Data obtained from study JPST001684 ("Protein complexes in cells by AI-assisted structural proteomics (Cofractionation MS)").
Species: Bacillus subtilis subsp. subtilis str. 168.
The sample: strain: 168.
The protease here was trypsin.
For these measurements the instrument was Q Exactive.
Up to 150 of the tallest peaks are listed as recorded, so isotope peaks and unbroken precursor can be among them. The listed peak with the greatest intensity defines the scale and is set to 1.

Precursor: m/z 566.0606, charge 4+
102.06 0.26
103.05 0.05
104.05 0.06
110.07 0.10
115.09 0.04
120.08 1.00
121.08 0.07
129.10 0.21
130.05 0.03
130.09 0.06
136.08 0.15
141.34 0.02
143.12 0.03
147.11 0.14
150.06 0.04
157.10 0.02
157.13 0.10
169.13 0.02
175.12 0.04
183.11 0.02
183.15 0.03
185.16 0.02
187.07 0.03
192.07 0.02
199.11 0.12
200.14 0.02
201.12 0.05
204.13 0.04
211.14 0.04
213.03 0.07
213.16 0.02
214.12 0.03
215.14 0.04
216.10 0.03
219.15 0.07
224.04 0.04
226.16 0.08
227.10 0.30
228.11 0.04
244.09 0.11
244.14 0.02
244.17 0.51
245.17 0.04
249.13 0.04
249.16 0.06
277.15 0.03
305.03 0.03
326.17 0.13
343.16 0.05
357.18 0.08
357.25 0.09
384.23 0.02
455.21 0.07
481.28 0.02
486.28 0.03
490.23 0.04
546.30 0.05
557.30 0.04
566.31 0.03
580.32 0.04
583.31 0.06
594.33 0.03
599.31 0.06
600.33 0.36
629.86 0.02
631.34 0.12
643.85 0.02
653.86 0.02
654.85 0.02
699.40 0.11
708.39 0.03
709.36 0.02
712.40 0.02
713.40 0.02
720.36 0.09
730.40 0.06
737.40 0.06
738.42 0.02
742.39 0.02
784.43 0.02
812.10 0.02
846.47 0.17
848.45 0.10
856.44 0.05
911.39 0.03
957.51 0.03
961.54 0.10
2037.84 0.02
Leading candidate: ERLSAYKIPEVEFVNELPK (99%)
PTMs: none | Molecular formula: C104H165N25O31 | Error: +1.3 ppm | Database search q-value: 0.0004 | Protein: Putative acyl--CoA ligase YdaB (ydaB, P96575) | Position in protein: 467-485
Explained peaks: 147.11 = y1; 244.17 = y2; 357.25 = y3; 600.33 = y5; 699.40 = y6; 846.47 = y7; 557.30 = b5; 720.36 = b6; 848.45 = b7; 961.54 = b8; 481.28 = b8²⁺; 594.33 = b10²⁺; 643.85 = b11²⁺; 708.39 = b12²⁺; 129.10 = y1-H2O; 130.09 = y1-NH3; 226.16 = y2-H2O; 583.31 = y5-NH3; 957.51 = y8-H2O; 102.06 = a1; 183.11 = internal LS-H2O; 183.15 = internal IP-CO; 199.11 = internal PE-CO; 201.12 = internal LS; 211.14 = internal IP; 214.12 = internal VN; 216.10 = internal NE-CO; 227.10 = internal PE; 244.09 = internal NE; 326.17 = internal PEV; 357.18 = internal NEL; 455.21 = internal PEVE; 490.23 = internal EFVN; 120.08 = immonium F; 136.08 = immonium Y; 121.08 = immonium F M+1; 228.11 = internal PE M+1; 245.17 = y2 M+1